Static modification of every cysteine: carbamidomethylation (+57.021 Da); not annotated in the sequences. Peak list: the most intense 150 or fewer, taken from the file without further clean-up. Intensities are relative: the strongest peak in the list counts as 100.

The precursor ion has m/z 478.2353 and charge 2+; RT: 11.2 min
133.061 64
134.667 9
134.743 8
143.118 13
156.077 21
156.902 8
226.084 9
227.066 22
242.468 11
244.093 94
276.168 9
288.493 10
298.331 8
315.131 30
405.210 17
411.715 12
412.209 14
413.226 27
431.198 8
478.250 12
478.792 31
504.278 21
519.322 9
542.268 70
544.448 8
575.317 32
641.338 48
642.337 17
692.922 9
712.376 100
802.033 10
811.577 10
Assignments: y1 +H at 156.077; y3 +TR at 413.226; y4 +E at 542.268; y5 +V at 641.338; y6 +A at 712.376; b2 +DQ at 244.093; b3 +A at 315.131; y7-H2O²⁺ at 411.715; y7-NH3²⁺ at 412.209; b2-H2O at 226.084; b2-NH3 at 227.066; y5 M+1 at 642.337
Rank 1: DQAVETRH - 99%
Modifications: none | Chemical formula: C38H62N14O15 | Calculated monoisotopic mass: 954.4519 Da | Share of listed intensity explained: 60% | Cleavages seen: 5 of 7 | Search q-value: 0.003 | Organism: Trichoplusia ni | Peptide ends: one end was not made by the enzyme

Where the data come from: Sample source (organism): Trichoplusia ni. Sample details: strain: High Five cells; material: purified recombinant human UBR4/KCMF1/CALM1 complex with copurified insect proteins; extract: HisTrap affinity and size-exclusion purification. Proteins were subjected to digestion with Asp-N. The spectra come from Orbitrap Exploris 480, and fragmentation was by HCD.